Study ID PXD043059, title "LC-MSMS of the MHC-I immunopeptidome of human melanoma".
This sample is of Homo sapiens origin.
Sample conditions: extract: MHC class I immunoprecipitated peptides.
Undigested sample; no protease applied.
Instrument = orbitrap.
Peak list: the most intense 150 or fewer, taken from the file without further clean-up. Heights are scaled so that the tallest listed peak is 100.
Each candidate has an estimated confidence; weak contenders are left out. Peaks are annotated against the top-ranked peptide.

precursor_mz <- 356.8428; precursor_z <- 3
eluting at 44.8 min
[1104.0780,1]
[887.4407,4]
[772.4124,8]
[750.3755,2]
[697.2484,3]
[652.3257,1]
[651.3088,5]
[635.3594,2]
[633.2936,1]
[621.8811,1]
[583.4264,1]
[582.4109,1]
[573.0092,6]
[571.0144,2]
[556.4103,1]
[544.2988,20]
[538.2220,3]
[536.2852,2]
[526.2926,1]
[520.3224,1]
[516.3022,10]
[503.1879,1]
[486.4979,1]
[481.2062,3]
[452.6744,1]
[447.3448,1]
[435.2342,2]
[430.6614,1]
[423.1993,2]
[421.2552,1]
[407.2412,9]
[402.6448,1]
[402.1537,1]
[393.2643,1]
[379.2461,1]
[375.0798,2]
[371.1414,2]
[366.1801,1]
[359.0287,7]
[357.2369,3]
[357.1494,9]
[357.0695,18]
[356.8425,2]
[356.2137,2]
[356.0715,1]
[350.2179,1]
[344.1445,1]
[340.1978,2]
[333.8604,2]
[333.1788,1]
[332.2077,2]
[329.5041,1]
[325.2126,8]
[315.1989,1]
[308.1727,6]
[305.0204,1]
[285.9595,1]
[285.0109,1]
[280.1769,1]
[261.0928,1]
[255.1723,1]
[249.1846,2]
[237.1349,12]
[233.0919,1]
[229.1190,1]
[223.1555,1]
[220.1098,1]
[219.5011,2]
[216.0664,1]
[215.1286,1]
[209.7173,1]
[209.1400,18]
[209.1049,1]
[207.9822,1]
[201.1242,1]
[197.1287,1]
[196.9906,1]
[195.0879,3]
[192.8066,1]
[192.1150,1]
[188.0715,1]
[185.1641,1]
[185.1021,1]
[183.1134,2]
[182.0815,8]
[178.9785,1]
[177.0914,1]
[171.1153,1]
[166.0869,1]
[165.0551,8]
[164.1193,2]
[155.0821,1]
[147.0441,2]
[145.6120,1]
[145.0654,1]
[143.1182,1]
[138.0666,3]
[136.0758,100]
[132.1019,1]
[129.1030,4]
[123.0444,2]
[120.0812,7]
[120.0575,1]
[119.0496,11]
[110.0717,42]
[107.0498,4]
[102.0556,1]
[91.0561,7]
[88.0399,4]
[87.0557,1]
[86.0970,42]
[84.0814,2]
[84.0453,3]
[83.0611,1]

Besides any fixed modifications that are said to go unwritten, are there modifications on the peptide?
No.

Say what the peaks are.
y1 +Y = 182.0815, b2 +HV = 237.1349, b3 +I = 350.2179, b4 +G = 407.2412, b5 +H = 544.2988, b7 +ID = 772.4124, b8 +D = 887.4407, b3-H2O = 332.2077, b5-H2O = 526.2926, a2 = 209.1400, a4 = 379.2461, a5 = 516.3022, p^3 = 356.8425, int(GH) = 195.0879, int(ID-CO) = 201.1242, int(ID) = 229.1190, int(IGH) = 308.1727, int(IDD) = 344.1445, int(HID) = 366.1801, int(IGHI) = 421.2552, int(GHID) = 423.1993, int(HIDD) = 481.2062, imm L/I = 86.0970, imm D = 88.0399, imm H = 110.0717, imm Y = 136.0758

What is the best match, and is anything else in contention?
1) HVIGHIDDY (almost certain, 98%)

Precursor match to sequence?
Calculated m/z 356.8418 implies an error of +2.8 ppm.

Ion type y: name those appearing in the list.
y1.